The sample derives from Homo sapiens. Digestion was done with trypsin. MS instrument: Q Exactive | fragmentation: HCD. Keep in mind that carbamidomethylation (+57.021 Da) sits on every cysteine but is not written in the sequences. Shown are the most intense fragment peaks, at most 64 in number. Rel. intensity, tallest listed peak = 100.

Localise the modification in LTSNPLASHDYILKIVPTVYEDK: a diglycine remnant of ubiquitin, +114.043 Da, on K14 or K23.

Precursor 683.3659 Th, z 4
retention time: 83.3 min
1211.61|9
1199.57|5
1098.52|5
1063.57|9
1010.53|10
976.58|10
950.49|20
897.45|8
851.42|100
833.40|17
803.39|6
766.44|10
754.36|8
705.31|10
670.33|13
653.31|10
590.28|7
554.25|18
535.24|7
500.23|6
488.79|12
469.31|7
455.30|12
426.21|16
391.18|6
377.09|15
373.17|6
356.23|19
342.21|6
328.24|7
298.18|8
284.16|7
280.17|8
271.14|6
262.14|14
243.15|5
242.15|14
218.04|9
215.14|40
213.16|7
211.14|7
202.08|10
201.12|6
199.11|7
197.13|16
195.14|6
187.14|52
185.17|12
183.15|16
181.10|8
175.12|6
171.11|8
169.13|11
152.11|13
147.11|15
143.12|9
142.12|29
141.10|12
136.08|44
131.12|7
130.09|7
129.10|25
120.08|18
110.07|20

Assigned site K14: LTSNPLASHDYILK(+114.04)IVPTVYEDK. Localization to K14 is in line with y4 at 554.25, y7 at 851.42 and y8 at 950.49; localization to K23 is not.

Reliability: confident
Assignments: 147.11 [y1], 262.14 [y2], 391.18 [y3], 554.25 [y4], 653.31 [y5], 754.36 [y6], 851.42 [y7], 426.21 [y7^2], 950.49 [y8], 1063.57 [y9], 766.44 [y12^2], 215.14 [b2], 1199.57 [b11], 129.10 [y1-18], 130.09 [y1-17], 373.17 [y3-18], 833.40 [y7-18], 197.13 [b2-18], 284.16 [b3-18], 187.14 [a2], 171.11 [internal PT-28], 181.10 [internal PT-18], 183.15 [internal PL-28], 185.17 [internal IV-28], 199.11 [internal PT], 201.12 [internal TV], 202.08 [internal SN], 211.14 [internal PL], 213.16 [internal IV], 280.17 [internal VPT-18], 298.18 [internal VPT], 328.24 [internal LK(+114.04)-28], 356.23 [internal LK(+114.04)], 455.30 [internal K(+114.04)IV], 469.31 [internal ILK(+114.04)], 590.28 [internal PTVYE], 705.31 [internal PTVYED], 110.07 [immonium H], 136.08 [immonium Y]